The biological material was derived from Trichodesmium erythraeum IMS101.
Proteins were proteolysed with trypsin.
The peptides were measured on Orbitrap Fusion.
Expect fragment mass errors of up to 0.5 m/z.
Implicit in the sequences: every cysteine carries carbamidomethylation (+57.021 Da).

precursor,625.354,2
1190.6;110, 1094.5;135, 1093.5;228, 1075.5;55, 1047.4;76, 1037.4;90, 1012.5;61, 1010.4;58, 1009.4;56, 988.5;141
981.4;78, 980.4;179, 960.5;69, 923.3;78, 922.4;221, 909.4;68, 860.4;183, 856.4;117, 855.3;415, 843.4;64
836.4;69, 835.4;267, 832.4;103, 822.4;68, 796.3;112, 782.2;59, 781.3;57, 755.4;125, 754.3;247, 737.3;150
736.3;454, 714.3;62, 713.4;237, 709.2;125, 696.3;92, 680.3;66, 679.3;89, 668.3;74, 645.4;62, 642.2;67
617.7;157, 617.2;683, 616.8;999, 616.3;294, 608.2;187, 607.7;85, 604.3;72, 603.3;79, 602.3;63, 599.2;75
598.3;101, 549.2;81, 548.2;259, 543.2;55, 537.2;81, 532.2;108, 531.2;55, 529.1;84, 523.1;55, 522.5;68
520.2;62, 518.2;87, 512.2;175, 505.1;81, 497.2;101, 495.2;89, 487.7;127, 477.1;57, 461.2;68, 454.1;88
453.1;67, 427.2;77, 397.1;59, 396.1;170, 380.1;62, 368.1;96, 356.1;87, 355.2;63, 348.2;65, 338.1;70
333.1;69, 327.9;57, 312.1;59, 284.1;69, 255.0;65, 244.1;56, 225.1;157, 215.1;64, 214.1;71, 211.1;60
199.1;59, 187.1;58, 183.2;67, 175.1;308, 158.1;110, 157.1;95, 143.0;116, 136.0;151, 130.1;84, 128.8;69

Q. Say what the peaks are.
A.
175.1 y1 +R
537.2 y4 +FQS
608.2 y5 +A
709.2 y6 +T
355.2 y6^2
796.3 y7 +S
909.4 y8 +L
980.4 y9 +A
1093.5 y10 +L
454.1 b4
642.2 b6 +ST
713.4 b7 +A
860.4 b8 +F
988.5 b9 +Q
157.1 y1-H2O
158.1 y1-NH3
244.1 y2-H2O
520.2 y4-NH3
696.3 b7-NH3
843.4 b8-NH3
832.4 a8
960.5 a9
616.8 p-H2O^2
617.2 p-NH3^2
714.3 b7+i
981.4 y9+i
1094.5 y10+i

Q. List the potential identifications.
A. RLALSTAFQSR
Confidence in the match: 0.99